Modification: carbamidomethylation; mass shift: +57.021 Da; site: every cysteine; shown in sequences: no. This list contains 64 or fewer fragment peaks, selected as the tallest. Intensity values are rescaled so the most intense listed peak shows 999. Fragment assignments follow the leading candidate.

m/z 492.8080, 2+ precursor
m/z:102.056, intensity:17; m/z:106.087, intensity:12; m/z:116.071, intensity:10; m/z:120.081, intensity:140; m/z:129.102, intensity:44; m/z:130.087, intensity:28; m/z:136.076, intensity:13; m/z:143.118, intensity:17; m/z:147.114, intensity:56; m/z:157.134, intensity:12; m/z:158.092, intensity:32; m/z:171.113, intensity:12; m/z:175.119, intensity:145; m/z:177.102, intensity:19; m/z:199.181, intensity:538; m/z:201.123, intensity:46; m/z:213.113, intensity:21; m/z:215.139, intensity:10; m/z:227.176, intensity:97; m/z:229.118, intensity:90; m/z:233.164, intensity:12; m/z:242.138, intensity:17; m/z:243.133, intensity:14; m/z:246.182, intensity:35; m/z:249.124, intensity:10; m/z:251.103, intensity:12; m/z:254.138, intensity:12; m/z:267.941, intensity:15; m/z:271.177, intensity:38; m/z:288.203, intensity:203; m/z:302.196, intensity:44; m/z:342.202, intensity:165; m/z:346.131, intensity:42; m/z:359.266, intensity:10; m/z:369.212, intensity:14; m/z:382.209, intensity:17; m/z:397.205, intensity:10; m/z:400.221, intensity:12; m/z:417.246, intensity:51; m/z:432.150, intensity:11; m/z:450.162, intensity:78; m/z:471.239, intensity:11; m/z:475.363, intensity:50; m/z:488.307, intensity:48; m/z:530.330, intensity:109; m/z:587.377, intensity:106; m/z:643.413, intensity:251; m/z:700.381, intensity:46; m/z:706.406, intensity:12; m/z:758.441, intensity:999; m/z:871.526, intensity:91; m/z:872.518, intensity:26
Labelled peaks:
102.056	imm(E)
158.092	y1-NH3
175.119	y1
199.181	a2
201.123	internal ID-CO
215.139	internal LE-CO
227.176	b2
229.118	internal ID
243.133	internal LE
271.177	y2-NH3
288.203	y2
342.202	b3
400.221	y3-NH3
417.246	y3
530.330	y4
643.413	y5
758.441	y6
871.526	y7
Proposed peptide: LIDLLEIR (prob. 0.99)
Elemental formula: C45H81N11O13
Bond coverage: 7 of 7
Protein's organism: Trypanosoma brucei
Residues whose order the peaks leave open: none

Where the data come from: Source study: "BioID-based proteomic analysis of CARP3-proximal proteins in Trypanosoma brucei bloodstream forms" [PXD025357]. The analysed material came from Trypanosoma brucei. Sample details: material: cells; time: bloodstream form. The protein sample was treated with trypsin for digestion. MS instrument: Q Exactive. The software merged each recognised isotope cluster into one peak at charge 1.